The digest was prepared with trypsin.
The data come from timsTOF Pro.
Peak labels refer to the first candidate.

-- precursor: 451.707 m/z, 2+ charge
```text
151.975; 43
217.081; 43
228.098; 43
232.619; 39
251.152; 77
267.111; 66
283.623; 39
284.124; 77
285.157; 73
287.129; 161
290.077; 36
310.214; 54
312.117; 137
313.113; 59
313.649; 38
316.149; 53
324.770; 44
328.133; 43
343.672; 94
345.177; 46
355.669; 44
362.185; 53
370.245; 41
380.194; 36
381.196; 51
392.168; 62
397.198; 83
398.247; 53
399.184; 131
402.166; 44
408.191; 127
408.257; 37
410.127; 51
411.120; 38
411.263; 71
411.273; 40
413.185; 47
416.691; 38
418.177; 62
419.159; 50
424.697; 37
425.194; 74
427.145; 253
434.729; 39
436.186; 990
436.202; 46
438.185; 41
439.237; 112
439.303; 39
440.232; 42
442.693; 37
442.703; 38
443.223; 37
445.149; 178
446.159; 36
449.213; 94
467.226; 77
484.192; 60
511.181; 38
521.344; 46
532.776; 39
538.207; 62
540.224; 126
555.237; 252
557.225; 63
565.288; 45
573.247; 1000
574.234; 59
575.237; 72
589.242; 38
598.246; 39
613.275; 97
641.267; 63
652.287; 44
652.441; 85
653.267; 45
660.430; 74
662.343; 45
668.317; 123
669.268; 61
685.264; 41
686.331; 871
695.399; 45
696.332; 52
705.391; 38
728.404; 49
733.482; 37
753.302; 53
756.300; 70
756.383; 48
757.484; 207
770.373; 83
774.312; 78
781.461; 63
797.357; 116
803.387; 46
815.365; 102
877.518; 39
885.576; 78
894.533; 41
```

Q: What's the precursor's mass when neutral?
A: 901.399 Da, found by subtracting 1.00728 from the m/z and multiplying the difference by 2.

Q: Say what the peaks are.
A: y3 at 436.186; y4 at 573.247; y4^2 at 287.129; y5 at 686.331; y5^2 at 343.672; y6 at 815.365; y6^2 at 408.191; b2 at 217.081; b4 at 467.226; b5 at 641.267; b6 at 756.300; y3-H2O at 418.177; y3-NH3 at 419.159; y4-H2O at 555.237; y5-H2O at 668.317; y6-H2O at 797.357; y6-H2O^2 at 399.184; b4-H2O at 449.213; a5 at 613.275; prec-H2O^2 at 442.703; internal-LH at 251.152; internal-ELH-H2O at 362.185; internal-ELH at 380.194; internal-LHC(+71.04) at 425.194; internal-LHC(+71.04)D at 540.224

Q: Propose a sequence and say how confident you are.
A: SELHC(+71.04)DK [0.99]

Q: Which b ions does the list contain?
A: b2, b4, b5 and b6.

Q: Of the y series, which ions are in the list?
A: y3, y4, y5 and y6.